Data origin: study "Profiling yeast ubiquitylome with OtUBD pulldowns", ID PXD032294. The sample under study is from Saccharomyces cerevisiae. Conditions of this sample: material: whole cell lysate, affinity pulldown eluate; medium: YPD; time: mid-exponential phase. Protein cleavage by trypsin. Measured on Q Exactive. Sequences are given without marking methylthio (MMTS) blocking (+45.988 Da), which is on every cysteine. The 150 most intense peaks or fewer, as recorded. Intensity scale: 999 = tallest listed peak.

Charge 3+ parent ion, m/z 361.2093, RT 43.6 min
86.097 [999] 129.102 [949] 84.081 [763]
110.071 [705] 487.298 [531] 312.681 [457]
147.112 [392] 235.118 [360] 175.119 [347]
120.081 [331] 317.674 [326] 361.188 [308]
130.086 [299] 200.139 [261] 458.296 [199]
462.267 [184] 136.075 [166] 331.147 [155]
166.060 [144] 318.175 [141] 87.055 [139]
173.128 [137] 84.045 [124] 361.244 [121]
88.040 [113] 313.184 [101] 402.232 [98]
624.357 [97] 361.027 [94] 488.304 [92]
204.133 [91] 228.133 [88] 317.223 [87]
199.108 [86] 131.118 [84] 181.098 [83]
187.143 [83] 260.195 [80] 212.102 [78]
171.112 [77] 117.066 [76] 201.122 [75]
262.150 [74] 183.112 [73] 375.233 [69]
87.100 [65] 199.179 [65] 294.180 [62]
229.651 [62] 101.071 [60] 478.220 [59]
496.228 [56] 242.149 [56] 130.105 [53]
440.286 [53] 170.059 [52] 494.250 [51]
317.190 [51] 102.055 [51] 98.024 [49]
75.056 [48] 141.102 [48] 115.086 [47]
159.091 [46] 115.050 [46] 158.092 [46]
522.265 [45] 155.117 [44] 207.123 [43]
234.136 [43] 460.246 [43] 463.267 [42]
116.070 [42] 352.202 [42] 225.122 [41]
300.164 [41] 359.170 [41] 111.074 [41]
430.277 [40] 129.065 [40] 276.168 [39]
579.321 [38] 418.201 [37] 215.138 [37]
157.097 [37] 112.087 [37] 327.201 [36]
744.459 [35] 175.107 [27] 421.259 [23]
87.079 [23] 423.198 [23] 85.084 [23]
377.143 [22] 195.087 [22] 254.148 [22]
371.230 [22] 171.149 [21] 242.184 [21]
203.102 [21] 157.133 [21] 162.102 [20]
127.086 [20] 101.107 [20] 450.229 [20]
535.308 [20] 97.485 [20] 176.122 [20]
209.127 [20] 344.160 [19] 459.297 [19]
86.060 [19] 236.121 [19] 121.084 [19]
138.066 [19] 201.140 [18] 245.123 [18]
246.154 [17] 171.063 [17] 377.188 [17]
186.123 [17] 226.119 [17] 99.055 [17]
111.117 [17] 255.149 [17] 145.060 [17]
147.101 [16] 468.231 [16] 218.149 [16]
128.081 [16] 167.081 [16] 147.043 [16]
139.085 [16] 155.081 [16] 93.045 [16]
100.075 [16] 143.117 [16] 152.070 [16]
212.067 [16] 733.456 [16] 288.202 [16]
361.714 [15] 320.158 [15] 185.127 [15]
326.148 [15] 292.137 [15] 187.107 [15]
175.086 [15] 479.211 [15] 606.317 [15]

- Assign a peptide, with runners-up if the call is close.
  HPNFKPTLK
How sure: 0.99

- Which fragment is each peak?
  86.097,imm(L/I)
129.102,y1-18
84.081,imm(K-17)
110.071,imm(H)
147.112,y1
235.118,b2
120.081,imm(F)
130.086,y1-17
458.296,y4
331.147,b3-18
87.055,imm(N)
260.195,y2
87.100,imm(L/I) 13C
229.651,y4(2+)
478.220,b4-18
496.228,b4
130.105,y1-18 13C
440.286,y4-18
207.123,a2
359.170,internal-PNF
111.074,imm(H) 13C
327.201,internal-KPT
85.084,imm(K-17) 13C
242.184,y2-18
101.107,imm(K)
459.297,y4 13C
236.121,b2 13C
121.084,imm(F) 13C
468.231,a4
733.456,y6
175.086,b3(2+)
606.317,b5-18

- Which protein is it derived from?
  C-1-tetrahydrofolate synthase, mitochondrial (MIS1, P09440), residues 62 to 70.

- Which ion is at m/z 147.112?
  Ion: y1. m/z: 147.112. Corresponds to the last residue (K), charge 1+.